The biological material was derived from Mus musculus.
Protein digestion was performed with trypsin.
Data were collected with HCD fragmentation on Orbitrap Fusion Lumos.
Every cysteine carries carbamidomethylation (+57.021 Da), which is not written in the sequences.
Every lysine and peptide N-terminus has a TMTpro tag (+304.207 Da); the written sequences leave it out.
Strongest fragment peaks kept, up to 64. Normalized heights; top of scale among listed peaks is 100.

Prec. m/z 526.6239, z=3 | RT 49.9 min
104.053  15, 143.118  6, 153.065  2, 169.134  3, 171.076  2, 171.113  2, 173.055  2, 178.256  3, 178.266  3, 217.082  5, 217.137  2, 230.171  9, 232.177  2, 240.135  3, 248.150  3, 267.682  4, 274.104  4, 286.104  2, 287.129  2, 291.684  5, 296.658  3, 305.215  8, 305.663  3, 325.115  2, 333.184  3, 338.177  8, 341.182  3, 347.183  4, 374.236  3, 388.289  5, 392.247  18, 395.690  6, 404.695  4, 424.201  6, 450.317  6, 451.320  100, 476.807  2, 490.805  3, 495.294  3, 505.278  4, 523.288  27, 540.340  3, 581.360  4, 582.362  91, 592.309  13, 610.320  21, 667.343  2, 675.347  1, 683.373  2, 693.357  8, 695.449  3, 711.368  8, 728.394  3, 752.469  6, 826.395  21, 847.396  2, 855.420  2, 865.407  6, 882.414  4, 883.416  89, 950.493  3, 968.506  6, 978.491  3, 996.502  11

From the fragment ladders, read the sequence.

The 3+ precursor ion, m/z 526.6239, has neutral mass 1576.850 Da.

y series, C-terminal end first, starting from the mass of water plus a proton (19.018):
y1 451.320: +432.302 = K(+304.21)
y2 582.362: +131.042 = M
y3 695.449: +113.087 = L/I
y4 752.469: +57.020 = G
Difference between MH+ and the last y ion: 825.39 = residues not identified by this step

Reading the b ions from the N-terminus, with a proton (1.007) as the start:
b1 392.247: +391.240 = S with the terminal +304.21
b2 523.288: +131.041 = M
b3 610.320: +87.032 = S
b4 711.368: +101.048 = T
b5 826.395: +115.027 = D
b6 883.416: +57.021 = G
b7 996.502: +113.086 = L/I
Subtracting water and the last b ion from MH+: 563.34 = possibly K(+304.21) + M

Answer: the peptide is SMSTDGLMK, with calculated mass 1576.845 Da. Caveat: nothing in these steps tells L from I.

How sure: confident
Ions assigned:
mz,ion
451.320,y1+
582.362,y2+
291.684,y2++
695.449,y3+
752.469,y4+
392.247,b1+
523.288,b2+
610.320,b3+
711.368,b4+
826.395,b5+
883.416,b6+
996.502,b7+
505.278,b2-H2O+
592.309,b3-H2O+
693.357,b4-H2O+
865.407,b6-H2O+
978.491,b7-H2O+
495.294,a2+
683.373,a4+
855.420,a6+
968.506,a7+
143.118,int GL-CO
171.113,int GL
173.055,int DG
217.082,int TD
274.104,int TDG
104.053,Imm-M
305.215,intact tag